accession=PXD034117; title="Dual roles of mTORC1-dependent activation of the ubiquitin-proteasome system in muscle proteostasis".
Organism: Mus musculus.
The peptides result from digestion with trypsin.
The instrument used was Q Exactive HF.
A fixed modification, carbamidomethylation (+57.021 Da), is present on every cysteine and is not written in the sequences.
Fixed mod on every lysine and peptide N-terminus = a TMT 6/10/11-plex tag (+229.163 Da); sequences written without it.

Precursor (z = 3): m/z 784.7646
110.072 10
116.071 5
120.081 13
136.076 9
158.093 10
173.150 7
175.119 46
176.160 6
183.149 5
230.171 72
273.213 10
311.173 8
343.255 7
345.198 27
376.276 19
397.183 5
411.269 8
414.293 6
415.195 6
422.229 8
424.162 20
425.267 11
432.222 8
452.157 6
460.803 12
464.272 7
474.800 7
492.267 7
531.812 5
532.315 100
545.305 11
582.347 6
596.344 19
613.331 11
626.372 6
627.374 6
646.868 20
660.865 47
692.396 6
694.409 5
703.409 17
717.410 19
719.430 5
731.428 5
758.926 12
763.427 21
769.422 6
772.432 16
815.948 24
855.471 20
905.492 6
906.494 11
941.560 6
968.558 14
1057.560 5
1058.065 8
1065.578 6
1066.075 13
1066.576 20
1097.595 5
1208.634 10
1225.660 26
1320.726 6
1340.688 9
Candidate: DFKVDQEIM[Oxidation]NIIQER, 0.99
Chemical formula: C97[13C]8H172N24[15N]2O32S
Calculated monoisotopic mass: 2351.2561 Da
Intensity explained: 59%
Cleavages seen: 12 of 14
Protein match: NADH dehydrogenase [ubiquinone] 1 beta subcomplex subunit 10 (Ndufb10, Q9DCS9)
Location: 95-109
Residues the ladder does not order: N10-I11, Q13-E14
Fragment assignments: y1 (175.119), y3 (432.222), y4 (545.305), y6 (772.432), b1 (345.198), b2 (492.267), b3++ (425.267), b4++ (474.800), b5++ (532.315), b6++ (596.344), b7 (1320.726), b7++ (660.865), b8++ (717.410), y1-NH3 (158.093), y3-NH3 (415.195), y7-CH4SO (855.471), y8-CH4SO (968.558), y9-CH4SO (1097.595), y10-CH4SO (1225.660), y11-CH4SO (1340.688), a2 (464.272), precursor-CH4SO+++ (763.427), internal FKVD (719.430), immonium F (120.081), tag ion (230.171)